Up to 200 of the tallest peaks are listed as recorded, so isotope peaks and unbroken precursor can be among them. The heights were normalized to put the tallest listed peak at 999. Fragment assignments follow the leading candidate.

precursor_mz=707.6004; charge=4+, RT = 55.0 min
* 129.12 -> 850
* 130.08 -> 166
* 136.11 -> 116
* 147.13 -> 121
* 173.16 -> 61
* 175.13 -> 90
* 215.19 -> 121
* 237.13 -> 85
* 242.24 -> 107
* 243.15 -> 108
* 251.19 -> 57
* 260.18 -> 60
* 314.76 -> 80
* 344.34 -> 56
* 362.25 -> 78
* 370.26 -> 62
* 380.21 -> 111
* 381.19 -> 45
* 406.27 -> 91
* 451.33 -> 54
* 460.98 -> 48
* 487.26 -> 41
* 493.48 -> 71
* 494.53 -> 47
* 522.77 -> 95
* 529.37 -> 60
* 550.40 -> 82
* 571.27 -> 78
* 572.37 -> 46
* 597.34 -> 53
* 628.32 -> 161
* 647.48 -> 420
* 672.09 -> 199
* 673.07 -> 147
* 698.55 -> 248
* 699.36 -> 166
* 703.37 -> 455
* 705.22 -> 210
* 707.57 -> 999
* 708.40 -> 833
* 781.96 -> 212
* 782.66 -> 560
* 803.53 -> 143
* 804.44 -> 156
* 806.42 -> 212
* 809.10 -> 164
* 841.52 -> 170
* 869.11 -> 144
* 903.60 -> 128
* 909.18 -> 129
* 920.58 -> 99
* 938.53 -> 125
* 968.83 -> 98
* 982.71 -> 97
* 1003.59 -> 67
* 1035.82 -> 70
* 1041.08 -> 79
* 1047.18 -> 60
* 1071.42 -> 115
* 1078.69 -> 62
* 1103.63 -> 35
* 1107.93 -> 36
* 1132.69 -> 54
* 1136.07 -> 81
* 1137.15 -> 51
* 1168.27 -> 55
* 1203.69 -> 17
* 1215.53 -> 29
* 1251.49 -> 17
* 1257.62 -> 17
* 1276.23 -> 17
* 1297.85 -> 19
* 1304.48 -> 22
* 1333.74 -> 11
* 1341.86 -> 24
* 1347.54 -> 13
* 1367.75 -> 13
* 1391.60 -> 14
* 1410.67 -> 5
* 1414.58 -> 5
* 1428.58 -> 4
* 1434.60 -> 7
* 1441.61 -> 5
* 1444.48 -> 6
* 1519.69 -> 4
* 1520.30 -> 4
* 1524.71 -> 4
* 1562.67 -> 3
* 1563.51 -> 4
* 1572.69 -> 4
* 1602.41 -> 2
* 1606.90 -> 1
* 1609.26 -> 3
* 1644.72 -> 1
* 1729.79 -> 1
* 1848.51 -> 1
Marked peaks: 175.13 y1, 451.33 y3, 550.40 y4, 344.34 y5++, 705.22 y12++, 903.60 y15++, 1047.18 y18++, 698.55 y18+++, 1103.63 y19++, 1168.27 y20++, 243.15 b2, 380.21 b3, 493.48 b4, 1071.42 b19++, 1304.48 y11-NH3, 1215.53 y21-H2O++, 362.25 b3-H2O, 215.19 a2, 703.37 precursor-H2O++++, 136.11 imm. Y
Top hit: ELHIEILSSPHYSANGNYDHVLYR
Estimated probability: 98%
Modified residues: none; Monoisotopic mass: 2826.3725 Da; Matched intensity: 21%; Bonds covered: 11 of 23; Protein's organism: Mus musculus; Neutral mass: 2826.372 Da

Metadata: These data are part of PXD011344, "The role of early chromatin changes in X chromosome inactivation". organism=Mus musculus. Sample conditions: strain: TX1072 female embryonic stem cell line or derived clone; material: embryonic stem cell nuclear extract; extract: anti-FLAG immunoprecipitation, on-bead digest. Proteins were cut into peptides with trypsin. For these measurements the instrument was Orbitrap Fusion and fragmentation was done by HCD. Fragment masses are of low resolution, good to about 0.5 m/z.